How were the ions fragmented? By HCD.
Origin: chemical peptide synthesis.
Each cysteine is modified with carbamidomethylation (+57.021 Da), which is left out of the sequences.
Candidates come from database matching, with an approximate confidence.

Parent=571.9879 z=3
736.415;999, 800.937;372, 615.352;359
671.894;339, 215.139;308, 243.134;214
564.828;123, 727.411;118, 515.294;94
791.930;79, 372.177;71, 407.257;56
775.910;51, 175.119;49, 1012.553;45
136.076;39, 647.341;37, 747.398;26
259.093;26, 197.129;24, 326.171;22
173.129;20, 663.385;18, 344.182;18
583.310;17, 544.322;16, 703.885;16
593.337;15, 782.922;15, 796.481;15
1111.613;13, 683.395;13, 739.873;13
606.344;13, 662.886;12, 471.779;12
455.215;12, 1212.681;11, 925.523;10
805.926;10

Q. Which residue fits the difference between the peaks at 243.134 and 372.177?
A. The spacing of 129.043 matches glutamate (E), whose residue mass is 129.043.

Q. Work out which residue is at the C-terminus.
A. R, that is, arginine.

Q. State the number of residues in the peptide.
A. A total of 14 residues.

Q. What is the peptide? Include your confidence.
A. LEELTVSELRQQLR (high, 99%)

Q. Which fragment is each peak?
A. y1 175.12; a2 215.14; b2 243.13; internal EE 259.09; a3 344.18; b3 372.18; y6^2 407.26; y7^2 471.78; y8^2 515.29; y4 544.32; y9^2 564.83; y10-18^2 606.34; y10^2 615.35; y11-18^2 662.89; y11-17^2 663.39; y11^2 671.89; y5-17 683.40; y12-18^2 727.41; y12^2 736.42; y13-18^2 791.93; y6-17 796.48; y13^2 800.94; y7-17 925.52; y8-17 1012.55; y9-17 1111.61

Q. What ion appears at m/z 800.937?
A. Assignment for m/z 800.937: y13^2, i.e. the last 13 residues (EELTVSELRQQLR), charge 2+.

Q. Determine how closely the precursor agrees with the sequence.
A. A theoretical m/z of 571.9880 puts the error at -0.1 ppm.